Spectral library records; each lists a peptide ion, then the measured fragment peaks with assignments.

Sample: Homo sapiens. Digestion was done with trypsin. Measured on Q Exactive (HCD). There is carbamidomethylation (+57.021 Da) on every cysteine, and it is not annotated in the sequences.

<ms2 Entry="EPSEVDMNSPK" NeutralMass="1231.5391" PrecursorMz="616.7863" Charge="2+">
<msms>
  <peak m_z="715.39" height="100"/>
  <peak m_z="691.32" height="90" label="y6"/>
  <peak m_z="217.08" height="83"/>
  <peak m_z="587.33" height="68"/>
  <peak m_z="136.08" height="63"/>
  <peak m_z="915.51" height="60"/>
  <peak m_z="175.12" height="58"/>
  <peak m_z="189.09" height="58"/>
  <peak m_z="129.10" height="57" label="y1-H2O"/>
  <peak m_z="86.10" height="57"/>
  <peak m_z="790.39" height="53" label="y7"/>
  <peak m_z="209.09" height="48" label="b2-H2O"/>
  <peak m_z="102.06" height="48" label="a1"/>
  <peak m_z="110.07" height="47"/>
  <peak m_z="171.08" height="42"/>
  <peak m_z="244.17" height="41" label="y2"/>
  <peak m_z="576.29" height="37" label="y5"/>
  <peak m_z="828.50" height="33"/>
  <peak m_z="300.12" height="33"/>
  <peak m_z="101.07" height="31"/>
  <peak m_z="1006.47" height="31" label="y9"/>
  <peak m_z="575.29" height="29"/>
  <peak m_z="147.12" height="27" label="y1"/>
  <peak m_z="181.10" height="27"/>
  <peak m_z="1044.54" height="26"/>
  <peak m_z="716.39" height="24"/>
  <peak m_z="425.17" height="24" label="b4-H2O"/>
  <peak m_z="199.07" height="22"/>
  <peak m_z="161.09" height="21"/>
  <peak m_z="516.29" height="21"/>
  <peak m_z="296.13" height="21" label="b3-H2O"/>
  <peak m_z="331.20" height="21" label="y3"/>
  <peak m_z="686.38" height="20"/>
  <peak m_z="143.08" height="19"/>
  <peak m_z="688.36" height="19"/>
  <peak m_z="116.07" height="19"/>
  <peak m_z="387.16" height="19"/>
  <peak m_z="919.43" height="18" label="y8"/>
  <peak m_z="201.13" height="17"/>
  <peak m_z="87.06" height="17" label="imm. N"/>
  <peak m_z="202.09" height="16"/>
  <peak m_z="120.08" height="16"/>
  <peak m_z="287.14" height="15"/>
  <peak m_z="193.10" height="15"/>
  <peak m_z="303.19" height="15"/>
  <peak m_z="130.09" height="14" label="y1-NH3"/>
  <peak m_z="1045.56" height="14"/>
  <peak m_z="185.09" height="14"/>
  <peak m_z="212.18" height="14"/>
  <peak m_z="791.38" height="13"/>
  <peak m_z="407.16" height="13"/>
  <peak m_z="186.09" height="13"/>
  <peak m_z="934.45" height="13"/>
  <peak m_z="598.34" height="13"/>
  <peak m_z="758.36" height="12"/>
  <peak m_z="515.28" height="12"/>
  <peak m_z="199.11" height="12" label="a2"/>
  <peak m_z="698.37" height="12"/>
  <peak m_z="318.13" height="12"/>
  <peak m_z="599.29" height="12"/>
  <peak m_z="759.03" height="12"/>
  <peak m_z="397.18" height="12"/>
  <peak m_z="405.17" height="11"/>
  <peak m_z="674.29" height="11" label="y6-NH3"/>
</msms>
</ms2>
Reliability: 99%

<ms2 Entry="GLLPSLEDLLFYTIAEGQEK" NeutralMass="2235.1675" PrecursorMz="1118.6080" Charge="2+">
<msms>
  <peak m_z="203.13" height="100"/>
  <peak m_z="221.14" height="49"/>
  <peak m_z="205.11" height="42"/>
  <peak m_z="1185.60" height="39" label="y10"/>
  <peak m_z="185.12" height="39"/>
  <peak m_z="223.12" height="33"/>
  <peak m_z="187.10" height="31"/>
  <peak m_z="1298.67" height="26" label="y11"/>
  <peak m_z="1038.53" height="24" label="y9"/>
  <peak m_z="1186.57" height="21"/>
  <peak m_z="295.18" height="18"/>
  <peak m_z="277.17" height="18"/>
  <peak m_z="875.46" height="16" label="y8"/>
  <peak m_z="461.24" height="16" label="y4"/>
  <peak m_z="661.32" height="15" label="y6"/>
  <peak m_z="1526.76" height="15" label="y13"/>
  <peak m_z="279.15" height="14"/>
  <peak m_z="542.26" height="14"/>
  <peak m_z="1655.80" height="13" label="y14"/>
  <peak m_z="1952.95" height="13" label="y17"/>
  <peak m_z="259.16" height="12"/>
  <peak m_z="427.23" height="11"/>
  <peak m_z="261.13" height="11"/>
  <peak m_z="1953.99" height="11"/>
  <peak m_z="1411.73" height="9" label="y12"/>
  <peak m_z="977.00" height="9" label="y17^2"/>
  <peak m_z="655.34" height="9"/>
  <peak m_z="590.29" height="9"/>
  <peak m_z="351.20" height="8"/>
  <peak m_z="768.41" height="8"/>
  <peak m_z="297.16" height="7"/>
  <peak m_z="243.13" height="7"/>
  <peak m_z="169.09" height="7"/>
  <peak m_z="774.40" height="7" label="y7"/>
  <peak m_z="280.17" height="6" label="internal-LPS-H2O"/>
  <peak m_z="627.34" height="6"/>
  <peak m_z="171.11" height="6" label="b2"/>
  <peak m_z="353.19" height="5"/>
  <peak m_z="367.24" height="5"/>
  <peak m_z="637.33" height="5"/>
  <peak m_z="1412.70" height="5"/>
  <peak m_z="662.33" height="5"/>
  <peak m_z="1768.89" height="5" label="y15"/>
  <peak m_z="524.25" height="5"/>
  <peak m_z="1431.79" height="5"/>
  <peak m_z="1078.57" height="5"/>
  <peak m_z="167.09" height="5"/>
  <peak m_z="284.20" height="4" label="b3"/>
  <peak m_z="441.28" height="4"/>
  <peak m_z="298.18" height="4" label="internal-LPS"/>
  <peak m_z="496.25" height="4"/>
  <peak m_z="1855.94" height="4" label="y16"/>
  <peak m_z="313.19" height="4"/>
  <peak m_z="369.22" height="4"/>
  <peak m_z="425.24" height="4"/>
  <peak m_z="1406.68" height="4"/>
  <peak m_z="740.41" height="4"/>
  <peak m_z="333.20" height="4"/>
  <peak m_z="157.09" height="4"/>
  <peak m_z="335.18" height="4"/>
  <peak m_z="1033.59" height="4" label="b10-H2O"/>
  <peak m_z="221.19" height="4"/>
  <peak m_z="750.39" height="4"/>
  <peak m_z="276.16" height="4" label="y2"/>
</msms>
</ms2>
Reliability: 99%

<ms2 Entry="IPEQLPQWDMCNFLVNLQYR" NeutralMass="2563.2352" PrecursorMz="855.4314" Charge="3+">
<msms>
  <peak m_z="792.44" height="100" label="y6"/>
  <peak m_z="693.38" height="78" label="y5"/>
  <peak m_z="905.53" height="75" label="y7"/>
  <peak m_z="244.17" height="61"/>
  <peak m_z="581.34" height="60" label="b5"/>
  <peak m_z="1222.71" height="44"/>
  <peak m_z="1006.50" height="44"/>
  <peak m_z="1107.57" height="43" label="b9"/>
  <peak m_z="1062.53" height="42"/>
  <peak m_z="468.25" height="37" label="b4"/>
  <peak m_z="806.44" height="33" label="b7"/>
  <peak m_z="1052.60" height="33" label="y8"/>
  <peak m_z="1119.59" height="33"/>
  <peak m_z="1238.64" height="31"/>
  <peak m_z="212.10" height="31"/>
  <peak m_z="1166.64" height="31" label="y9"/>
  <peak m_z="316.12" height="30"/>
  <peak m_z="1368.77" height="28"/>
  <peak m_z="789.43" height="28" label="b7-NH3"/>
  <peak m_z="1117.61" height="27"/>
  <peak m_z="1468.79" height="27"/>
  <peak m_z="830.39" height="26"/>
  <peak m_z="694.37" height="23"/>
  <peak m_z="1126.61" height="22"/>
  <peak m_z="1337.67" height="22"/>
  <peak m_z="718.39" height="22"/>
  <peak m_z="830.87" height="21"/>
  <peak m_z="466.25" height="21" label="y3"/>
  <peak m_z="527.23" height="20" label="internal-PQWD"/>
  <peak m_z="797.94" height="20"/>
  <peak m_z="235.11" height="20"/>
  <peak m_z="214.16" height="20"/>
  <peak m_z="1223.70" height="20"/>
  <peak m_z="1255.67" height="20"/>
  <peak m_z="992.54" height="20" label="b8"/>
  <peak m_z="611.87" height="20"/>
  <peak m_z="1305.65" height="19"/>
  <peak m_z="1053.58" height="19"/>
  <peak m_z="242.15" height="19"/>
  <peak m_z="899.48" height="19"/>
  <peak m_z="579.33" height="19" label="y4"/>
  <peak m_z="553.35" height="18"/>
  <peak m_z="1239.61" height="18"/>
  <peak m_z="197.13" height="18"/>
  <peak m_z="1326.68" height="18" label="y10"/>
  <peak m_z="288.21" height="17"/>
  <peak m_z="245.08" height="17"/>
  <peak m_z="893.41" height="17"/>
  <peak m_z="846.43" height="17"/>
  <peak m_z="1167.62" height="17"/>
  <peak m_z="582.32" height="17"/>
  <peak m_z="1044.50" height="17"/>
  <peak m_z="1125.59" height="17"/>
  <peak m_z="1254.65" height="16"/>
  <peak m_z="1079.43" height="16"/>
  <peak m_z="201.12" height="16"/>
  <peak m_z="355.16" height="16" label="internal-PEQ"/>
  <peak m_z="228.14" height="16"/>
  <peak m_z="1332.67" height="15"/>
  <peak m_z="860.49" height="15"/>
  <peak m_z="1153.59" height="15"/>
  <peak m_z="1120.56" height="15"/>
  <peak m_z="605.31" height="14"/>
  <peak m_z="338.19" height="14" label="y2"/>
</msms>
</ms2>
Reliability: 99%

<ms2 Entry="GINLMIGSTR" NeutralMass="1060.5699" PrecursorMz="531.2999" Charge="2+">
<msms>
  <peak m_z="664.35" height="100" label="y6"/>
  <peak m_z="143.12" height="92" label="a2"/>
  <peak m_z="533.31" height="90" label="y5"/>
  <peak m_z="285.16" height="73" label="b3"/>
  <peak m_z="420.22" height="66" label="y4"/>
  <peak m_z="891.48" height="54" label="y8"/>
  <peak m_z="86.10" height="54" label="imm. L/I"/>
  <peak m_z="171.11" height="45" label="b2"/>
  <peak m_z="777.45" height="33" label="y7"/>
  <peak m_z="200.14" height="30" label="internal-IN-CO"/>
  <peak m_z="87.06" height="23" label="imm. N"/>
  <peak m_z="228.14" height="20" label="internal-IN"/>
  <peak m_z="221.13" height="20"/>
  <peak m_z="201.12" height="16"/>
  <peak m_z="175.12" height="15" label="y1"/>
  <peak m_z="398.25" height="13" label="b4"/>
  <peak m_z="436.27" height="13"/>
  <peak m_z="215.14" height="11"/>
  <peak m_z="249.13" height="11"/>
  <peak m_z="120.08" height="10"/>
  <peak m_z="370.25" height="10" label="a4"/>
  <peak m_z="359.18" height="10" label="internal-NLM"/>
  <peak m_z="104.05" height="9" label="imm. M"/>
  <peak m_z="409.24" height="9"/>
  <peak m_z="817.47" height="9"/>
  <peak m_z="874.46" height="9" label="y8-NH3"/>
  <peak m_z="363.21" height="9" label="y3"/>
  <peak m_z="229.12" height="9"/>
  <peak m_z="512.26" height="7" label="b5-NH3"/>
  <peak m_z="88.04" height="7"/>
  <peak m_z="778.44" height="6"/>
  <peak m_z="585.33" height="6"/>
  <peak m_z="416.20" height="6"/>
  <peak m_z="84.05" height="6"/>
  <peak m_z="147.12" height="6"/>
  <peak m_z="323.18" height="5"/>
  <peak m_z="102.06" height="5"/>
  <peak m_z="84.08" height="5"/>
  <peak m_z="701.42" height="5"/>
  <peak m_z="129.10" height="5"/>
  <peak m_z="73.81" height="5"/>
  <peak m_z="787.41" height="5"/>
  <peak m_z="403.20" height="5" label="y4-NH3"/>
  <peak m_z="529.28" height="5" label="b5"/>
  <peak m_z="666.35" height="5"/>
  <peak m_z="75.06" height="5"/>
  <peak m_z="136.08" height="5"/>
  <peak m_z="199.11" height="4"/>
  <peak m_z="300.93" height="4"/>
  <peak m_z="522.30" height="4" label="parent-H2O^2"/>
  <peak m_z="285.23" height="4"/>
  <peak m_z="141.10" height="4"/>
  <peak m_z="394.22" height="4"/>
  <peak m_z="645.34" height="4"/>
  <peak m_z="74.06" height="4" label="imm. T"/>
  <peak m_z="217.14" height="4"/>
  <peak m_z="276.17" height="4" label="y2"/>
  <peak m_z="243.14" height="4"/>
  <peak m_z="231.10" height="4"/>
  <peak m_z="197.13" height="4"/>
  <peak m_z="399.17" height="4"/>
  <peak m_z="353.22" height="4"/>
  <peak m_z="453.29" height="4"/>
  <peak m_z="259.14" height="4" label="y2-NH3"/>
</msms>
</ms2>
Reliability: 99%

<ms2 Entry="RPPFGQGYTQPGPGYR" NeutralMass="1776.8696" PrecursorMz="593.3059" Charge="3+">
<msms>
  <peak m_z="646.34" height="100" label="y6"/>
  <peak m_z="136.08" height="32" label="imm. Y"/>
  <peak m_z="740.39" height="24" label="b7"/>
  <peak m_z="323.67" height="19" label="y6^2"/>
  <peak m_z="875.46" height="17" label="y8"/>
  <peak m_z="549.28" height="17" label="y5"/>
  <peak m_z="903.45" height="17" label="b8"/>
  <peak m_z="959.46" height="11"/>
  <peak m_z="175.12" height="11" label="y1"/>
  <peak m_z="683.37" height="11" label="b6"/>
  <peak m_z="502.76" height="11" label="b9^2"/>
  <peak m_z="129.10" height="10"/>
  <peak m_z="640.32" height="10"/>
  <peak m_z="147.11" height="10"/>
  <peak m_z="771.36" height="9"/>
  <peak m_z="492.26" height="9" label="y4"/>
  <peak m_z="1104.58" height="8"/>
  <peak m_z="1132.57" height="8" label="b10"/>
  <peak m_z="825.45" height="8"/>
  <peak m_z="1004.52" height="8"/>
  <peak m_z="230.07" height="7"/>
  <peak m_z="826.44" height="7"/>
  <peak m_z="452.23" height="7" label="b8^2"/>
  <peak m_z="493.75" height="7" label="b9-H2O^2"/>
  <peak m_z="370.70" height="7" label="b7^2"/>
  <peak m_z="757.36" height="7" label="y7-NH3"/>
  <peak m_z="662.36" height="7"/>
  <peak m_z="987.49" height="6" label="b9-NH3"/>
  <peak m_z="774.39" height="6" label="y7"/>
  <peak m_z="611.41" height="6"/>
  <peak m_z="494.25" height="6" label="b9-NH3^2"/>
  <peak m_z="502.26" height="6"/>
  <peak m_z="986.50" height="6" label="b9-H2O"/>
  <peak m_z="1005.50" height="6"/>
  <peak m_z="872.40" height="6"/>
  <peak m_z="145.06" height="6"/>
  <peak m_z="230.12" height="6"/>
  <peak m_z="925.42" height="5"/>
  <peak m_z="629.31" height="5" label="y6-NH3"/>
  <peak m_z="689.33" height="5"/>
  <peak m_z="1105.54" height="5"/>
  <peak m_z="976.50" height="5"/>
  <peak m_z="474.27" height="5"/>
  <peak m_z="550.28" height="5"/>
  <peak m_z="246.63" height="5" label="y4^2"/>
  <peak m_z="758.39" height="5"/>
  <peak m_z="498.28" height="5" label="b4"/>
  <peak m_z="155.08" height="4" label="internal-PG"/>
  <peak m_z="557.78" height="4" label="b10-H2O^2"/>
  <peak m_z="858.44" height="4"/>
  <peak m_z="254.16" height="4" label="b2"/>
  <peak m_z="944.48" height="4"/>
  <peak m_z="1133.55" height="4"/>
  <peak m_z="378.69" height="4"/>
  <peak m_z="960.48" height="4"/>
  <peak m_z="610.41" height="4"/>
  <peak m_z="215.14" height="4"/>
  <peak m_z="759.41" height="4"/>
  <peak m_z="584.31" height="4"/>
  <peak m_z="511.74" height="4"/>
  <peak m_z="185.17" height="4"/>
  <peak m_z="193.10" height="4"/>
  <peak m_z="977.48" height="4"/>
  <peak m_z="216.10" height="4"/>
</msms>
</ms2>
Reliability: 99%